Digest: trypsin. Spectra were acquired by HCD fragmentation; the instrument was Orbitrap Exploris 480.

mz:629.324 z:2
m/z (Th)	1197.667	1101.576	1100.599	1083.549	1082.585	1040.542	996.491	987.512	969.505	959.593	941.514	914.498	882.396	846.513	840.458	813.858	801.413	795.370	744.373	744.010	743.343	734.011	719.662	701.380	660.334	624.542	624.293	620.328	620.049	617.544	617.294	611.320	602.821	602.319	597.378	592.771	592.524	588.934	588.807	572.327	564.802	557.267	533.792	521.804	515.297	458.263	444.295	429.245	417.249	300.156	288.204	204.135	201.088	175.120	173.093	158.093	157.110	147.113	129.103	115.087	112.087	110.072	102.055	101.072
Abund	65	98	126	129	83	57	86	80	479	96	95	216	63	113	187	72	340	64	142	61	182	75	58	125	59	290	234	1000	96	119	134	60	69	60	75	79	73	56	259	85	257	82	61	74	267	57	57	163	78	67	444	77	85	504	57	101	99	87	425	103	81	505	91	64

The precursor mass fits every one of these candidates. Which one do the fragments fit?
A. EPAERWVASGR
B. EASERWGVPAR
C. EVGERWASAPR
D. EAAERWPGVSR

Option D, EAAERWPGVSR. Ion matches (b and y): 2 for A, 3 for B, 2 for C and 9 for D.

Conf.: 0.99
What each peak is: 175.12 y1, 515.30 y5, 701.38 y6, 429.25 y7 2+, 564.80 y10 2+, 201.09 b2, 557.27 b5, 743.34 b6, 996.49 b9, 157.11 y1-H2O, 158.09 y1-NH3, 840.46 y7-NH3, 969.51 y8-NH3, 1040.54 y9-NH3, 102.06 a1, 173.09 a2, 112.09 imm. R-NH3
Probably mixed in: RLVVENEELR (2+, m/z 628.86): 288.20 y2, 417.25 y3, 597.38 b5, 660.33 y5, 987.51 y8, 1082.59 b9, 1100.60 y9